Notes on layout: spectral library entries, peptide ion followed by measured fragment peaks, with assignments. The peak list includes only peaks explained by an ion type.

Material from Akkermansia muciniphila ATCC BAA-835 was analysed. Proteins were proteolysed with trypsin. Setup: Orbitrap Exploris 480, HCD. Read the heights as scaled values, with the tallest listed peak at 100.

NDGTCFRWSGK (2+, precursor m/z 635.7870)
129.102 -> 100 (y1-18); 131.081 -> 11 (internal GT-28); 147.113 -> 16 (y1); 159.077 -> 12 (internal GT); 202.082 -> 20 (a2); 204.134 -> 21 (y2); 230.078 -> 41 (b2); 291.166 -> 11 (y3);
521.250 -> 58 (y9^2+); 578.763 -> 30 (y10^2+); 626.774 -> 20 (precursor-18^2+); 627.272 -> 40 (precursor-17^2+); 633.351 -> 10 (y5); 780.418 -> 16 (y6); 883.421 -> 62 (y7); 984.474 -> 23 (y8);
1041.494 -> 66 (y9); 1156.521 -> 14 (y10)
Match confidence: 99%

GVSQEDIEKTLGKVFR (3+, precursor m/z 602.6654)
129.102 -> 100 (a2); 157.097 -> 23 (b2); 175.120 -> 5 (y1); 216.098 -> 16 (internal SQ); 244.130 -> 3 (b3); 421.257 -> 6 (y3); 460.167 -> 5 (internal SQED); 474.803 -> 5 (y8^2+);
539.326 -> 7 (y9^2+); 550.634 -> 10 (y14^3+); 595.867 -> 8 (y10^2+); 606.372 -> 20 (y5); 653.381 -> 18 (y11^2+); 708.897 -> 8 (y12-18^2+); 717.901 -> 35 (y12^2+); 719.457 -> 10 (y6);
772.928 -> 3 (y13-18^2+); 773.421 -> 13 (y13-17^2+); 781.931 -> 8 (y13^2+); 816.441 -> 5 (b15^2+); 816.940 -> 8 (y14-17^2+); 820.505 -> 17 (y7); 825.447 -> 70 (y14^2+); 948.600 -> 11 (y8)
Match confidence: 99%